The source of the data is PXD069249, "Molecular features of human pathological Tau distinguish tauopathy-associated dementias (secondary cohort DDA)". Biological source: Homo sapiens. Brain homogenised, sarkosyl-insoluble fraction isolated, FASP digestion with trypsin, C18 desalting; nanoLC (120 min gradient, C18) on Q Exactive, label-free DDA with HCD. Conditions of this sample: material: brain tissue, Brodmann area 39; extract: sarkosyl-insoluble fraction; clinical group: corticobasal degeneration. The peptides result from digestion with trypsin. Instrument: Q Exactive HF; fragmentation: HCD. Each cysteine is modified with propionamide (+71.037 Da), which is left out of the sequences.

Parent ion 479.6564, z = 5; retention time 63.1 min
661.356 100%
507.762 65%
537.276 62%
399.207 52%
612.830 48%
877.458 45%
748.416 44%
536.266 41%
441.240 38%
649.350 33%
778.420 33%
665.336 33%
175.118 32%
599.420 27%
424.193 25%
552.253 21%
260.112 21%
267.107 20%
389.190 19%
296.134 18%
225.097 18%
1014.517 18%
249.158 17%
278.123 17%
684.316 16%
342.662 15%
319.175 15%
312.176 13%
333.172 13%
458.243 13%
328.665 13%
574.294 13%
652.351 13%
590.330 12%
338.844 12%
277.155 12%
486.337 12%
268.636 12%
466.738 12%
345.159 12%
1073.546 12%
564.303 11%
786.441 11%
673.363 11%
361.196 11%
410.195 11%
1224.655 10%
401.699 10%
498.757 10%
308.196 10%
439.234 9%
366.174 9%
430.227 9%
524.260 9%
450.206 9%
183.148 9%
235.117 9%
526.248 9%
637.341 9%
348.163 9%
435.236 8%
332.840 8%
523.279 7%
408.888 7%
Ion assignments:
175.118 → y1 +R
312.176 → y2 +H
399.207 → y3 +S
536.266 → y4 +H
268.636 → y4^2
649.350 → y5 +I
748.416 → y6 +V
877.458 → y7 +E
439.234 → y7^2
1014.517 → y8 +H
507.762 → y8^2
338.844 → y8^3
564.303 → y9^2 +I
1224.655 → y10 +P
612.830 → y10^2
408.888 → y10^3
661.356 → y11^2 +P
441.240 → y11^3
296.134 → b3 +ASH
450.206 → b5 +PG
684.316 → b7 +PH
342.662 → b7^2
424.193 → b8^2 +Y
1073.546 → b10 +LL
537.276 → b10^2
430.227 → y7-H2O^2
498.757 → y8-H2O^2
652.351 → y11-H2O^2
278.123 → b3-H2O
225.097 → int. SH
235.117 → int. HP
249.158 → int. YL-CO
267.107 → int. HE
277.155 → int. YL
308.196 → int. LPP
348.163 → int. HEV-H2O
366.174 → int. HEV
389.190 → int. HPGP
552.253 → int. PGPHY
574.294 → int. PPIHE
665.336 → int. PGPHYL
673.363 → int. PPIHEV
Match: ASHPGPHYLLPPIHEVIHSHR
Match confidence: 0.99
Modified residues: none | Chemical formula: C110H164N34O27 | Theoretical neutral mass: 2393.2505 Da | Error: -2.0 ppm | Explained intensity: 78% | Cleavages seen: 15 of 20 | Taxon: Homo sapiens | Measured neutral mass: 2393.246 Da